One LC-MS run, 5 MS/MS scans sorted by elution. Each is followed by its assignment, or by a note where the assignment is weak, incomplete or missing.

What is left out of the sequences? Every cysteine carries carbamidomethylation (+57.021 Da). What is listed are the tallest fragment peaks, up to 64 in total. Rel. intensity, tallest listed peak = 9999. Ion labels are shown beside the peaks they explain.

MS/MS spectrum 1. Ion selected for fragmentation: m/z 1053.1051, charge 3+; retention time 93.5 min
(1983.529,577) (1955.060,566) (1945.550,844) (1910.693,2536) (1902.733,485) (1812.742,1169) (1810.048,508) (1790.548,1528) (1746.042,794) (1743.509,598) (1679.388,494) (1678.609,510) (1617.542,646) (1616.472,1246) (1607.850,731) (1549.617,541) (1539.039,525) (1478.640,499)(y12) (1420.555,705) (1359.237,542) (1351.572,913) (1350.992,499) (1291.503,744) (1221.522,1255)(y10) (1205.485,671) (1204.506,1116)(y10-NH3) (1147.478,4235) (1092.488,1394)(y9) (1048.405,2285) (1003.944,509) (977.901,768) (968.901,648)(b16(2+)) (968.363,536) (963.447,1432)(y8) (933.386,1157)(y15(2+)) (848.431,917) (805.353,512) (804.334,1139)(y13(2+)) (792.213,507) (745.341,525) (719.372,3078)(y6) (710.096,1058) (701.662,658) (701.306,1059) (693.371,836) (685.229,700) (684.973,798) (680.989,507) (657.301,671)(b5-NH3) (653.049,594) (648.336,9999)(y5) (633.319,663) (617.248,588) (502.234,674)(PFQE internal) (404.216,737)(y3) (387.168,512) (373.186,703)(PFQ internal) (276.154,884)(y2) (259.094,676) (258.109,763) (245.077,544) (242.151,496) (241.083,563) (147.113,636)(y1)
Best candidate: QREM[Oxidation]LMEDVGSEEEQEEEDEAPFQEK
P(correct): 0.75
Lower-ranked matches: QREMLM[Oxidation]EDVGSEEEQEEEDEAPFQEK, 0.15

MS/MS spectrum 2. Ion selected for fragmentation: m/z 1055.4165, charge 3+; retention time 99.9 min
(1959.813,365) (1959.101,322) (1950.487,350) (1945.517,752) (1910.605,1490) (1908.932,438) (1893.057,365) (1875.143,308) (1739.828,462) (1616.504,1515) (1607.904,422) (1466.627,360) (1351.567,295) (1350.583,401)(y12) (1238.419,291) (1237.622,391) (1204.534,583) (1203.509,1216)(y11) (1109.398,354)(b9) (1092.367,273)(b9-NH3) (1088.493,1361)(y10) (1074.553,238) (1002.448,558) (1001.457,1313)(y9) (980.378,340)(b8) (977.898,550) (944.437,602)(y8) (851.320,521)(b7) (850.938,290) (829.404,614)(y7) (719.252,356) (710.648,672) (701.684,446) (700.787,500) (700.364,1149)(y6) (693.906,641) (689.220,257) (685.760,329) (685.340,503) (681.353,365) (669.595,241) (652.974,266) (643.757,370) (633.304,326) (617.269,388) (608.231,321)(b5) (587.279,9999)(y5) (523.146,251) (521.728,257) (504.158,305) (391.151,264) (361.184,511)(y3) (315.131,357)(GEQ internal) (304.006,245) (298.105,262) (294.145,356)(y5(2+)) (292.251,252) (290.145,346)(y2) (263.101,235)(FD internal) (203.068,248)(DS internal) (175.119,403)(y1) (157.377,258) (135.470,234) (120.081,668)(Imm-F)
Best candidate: YDTNNNEEEEGEQFDFDSGDEIPEADR
P(correct): 0.99
Calculated monoisotopic mass: 3163.2286 Da
Residues whose order the peaks leave open: Y1-N5, N6-E7, E10-D15, P23-E24

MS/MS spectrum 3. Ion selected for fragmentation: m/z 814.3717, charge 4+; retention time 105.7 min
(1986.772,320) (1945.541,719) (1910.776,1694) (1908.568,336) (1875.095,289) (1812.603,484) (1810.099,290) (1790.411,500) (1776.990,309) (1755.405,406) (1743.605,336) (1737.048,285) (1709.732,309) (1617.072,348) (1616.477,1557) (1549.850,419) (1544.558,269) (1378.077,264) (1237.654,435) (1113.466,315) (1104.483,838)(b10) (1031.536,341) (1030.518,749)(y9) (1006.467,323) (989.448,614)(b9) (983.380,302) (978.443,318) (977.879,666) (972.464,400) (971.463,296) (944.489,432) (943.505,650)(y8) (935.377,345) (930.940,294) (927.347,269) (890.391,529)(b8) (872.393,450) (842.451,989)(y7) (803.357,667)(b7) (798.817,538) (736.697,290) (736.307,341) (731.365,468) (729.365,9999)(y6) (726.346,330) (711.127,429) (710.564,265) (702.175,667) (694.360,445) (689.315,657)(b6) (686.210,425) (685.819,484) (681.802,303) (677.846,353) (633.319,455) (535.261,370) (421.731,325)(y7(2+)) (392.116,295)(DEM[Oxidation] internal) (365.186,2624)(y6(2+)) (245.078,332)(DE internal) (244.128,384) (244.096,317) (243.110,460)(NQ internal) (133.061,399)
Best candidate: TPDDFLNSVDEM[Oxidation]DTGDTINQSTLPSQQNR
P(correct): 0.90
Calculated monoisotopic mass: 3253.4317 Da
Residues whose order the peaks leave open: T1-L6, E11-Q20, P24-R29

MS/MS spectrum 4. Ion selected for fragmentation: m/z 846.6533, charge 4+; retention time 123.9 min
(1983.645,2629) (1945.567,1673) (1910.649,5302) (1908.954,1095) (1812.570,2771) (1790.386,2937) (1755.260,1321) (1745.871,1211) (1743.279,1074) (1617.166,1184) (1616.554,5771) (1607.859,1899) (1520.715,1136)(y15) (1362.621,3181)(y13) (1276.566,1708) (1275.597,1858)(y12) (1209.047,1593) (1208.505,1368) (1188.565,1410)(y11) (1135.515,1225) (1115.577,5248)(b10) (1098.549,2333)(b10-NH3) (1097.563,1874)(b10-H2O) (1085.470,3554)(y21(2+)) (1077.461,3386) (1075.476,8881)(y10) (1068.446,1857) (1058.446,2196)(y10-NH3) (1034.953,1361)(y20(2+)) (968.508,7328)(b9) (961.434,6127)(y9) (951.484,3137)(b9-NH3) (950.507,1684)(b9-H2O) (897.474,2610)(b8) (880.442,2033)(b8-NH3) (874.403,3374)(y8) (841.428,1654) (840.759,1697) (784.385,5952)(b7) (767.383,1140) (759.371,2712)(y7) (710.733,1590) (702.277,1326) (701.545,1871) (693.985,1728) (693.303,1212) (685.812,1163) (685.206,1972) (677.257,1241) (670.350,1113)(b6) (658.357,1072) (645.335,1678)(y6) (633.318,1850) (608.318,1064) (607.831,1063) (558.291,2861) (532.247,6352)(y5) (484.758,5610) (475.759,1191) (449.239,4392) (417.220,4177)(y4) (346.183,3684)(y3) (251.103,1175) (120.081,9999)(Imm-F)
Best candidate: QLADLENLAFVTDGNFDSASSLNSDNLDAGNR
P(correct): 0.99
Calculated monoisotopic mass: 3382.5549 Da
Residues whose order the peaks leave open: Q1-E6, D13-D17, S18-A19, G30-R32

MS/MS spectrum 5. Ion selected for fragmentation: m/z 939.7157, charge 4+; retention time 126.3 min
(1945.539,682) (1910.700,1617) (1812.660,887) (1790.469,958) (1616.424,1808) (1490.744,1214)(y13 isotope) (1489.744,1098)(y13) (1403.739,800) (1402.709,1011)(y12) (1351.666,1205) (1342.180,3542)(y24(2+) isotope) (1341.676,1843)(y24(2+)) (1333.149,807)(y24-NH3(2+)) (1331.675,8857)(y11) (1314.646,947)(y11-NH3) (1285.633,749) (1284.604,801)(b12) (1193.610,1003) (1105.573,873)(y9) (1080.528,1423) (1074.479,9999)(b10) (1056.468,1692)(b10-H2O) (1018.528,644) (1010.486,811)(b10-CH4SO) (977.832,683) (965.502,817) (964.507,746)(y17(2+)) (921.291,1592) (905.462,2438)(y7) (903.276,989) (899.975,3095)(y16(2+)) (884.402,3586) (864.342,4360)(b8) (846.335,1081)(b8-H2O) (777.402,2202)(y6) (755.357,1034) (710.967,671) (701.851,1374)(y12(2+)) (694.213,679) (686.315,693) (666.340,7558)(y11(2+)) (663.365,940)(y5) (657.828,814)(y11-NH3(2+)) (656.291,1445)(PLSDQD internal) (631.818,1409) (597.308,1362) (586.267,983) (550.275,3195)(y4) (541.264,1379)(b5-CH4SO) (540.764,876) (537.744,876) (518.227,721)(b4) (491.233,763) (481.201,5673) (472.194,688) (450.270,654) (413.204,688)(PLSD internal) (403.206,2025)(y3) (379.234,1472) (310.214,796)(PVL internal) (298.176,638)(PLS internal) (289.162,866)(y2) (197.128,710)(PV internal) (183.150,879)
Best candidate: QM[Oxidation]LESSGDPLPLSDQDVEPVLSAPESLQNLFNNR
P(correct): 0.99
Calculated monoisotopic mass: 3754.7996 Da
Residues whose order the peaks leave open: Q1-E4, S5-D8, P9-L10, P11-L12, S13-V17, P19-L21, P24-E25, S26-L27, N33-R34

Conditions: Material from Homo sapiens was analysed. The study compares tyrosine phosphorylation signaling triggered by the related cytokines IL-2 and IL-15 in leukemic CD4+ T-cells. Triple SILAC-labelled Kit225 cells were left unstimulated, or stimulated with IL-2 or IL-15 for 5 min, then combined 1:1:1. Phosphotyrosine proteins were immunoprecipitated and gel-fractionated, with or without TiO2 phosphopeptide enrichment, in two biological replicates. Recorded for this sample: strain: Kit225; material: T-cells; silac mix: unstimulated (light), IL-2 5 min (medium), IL-15 5 min (heavy); method: triple SILAC, Q Exactive; extract: phosphotyrosine immunoprecipitation, TiO2 phosphopeptide enrichment. Protease: trypsin. MS/MS fragmentation: HCD.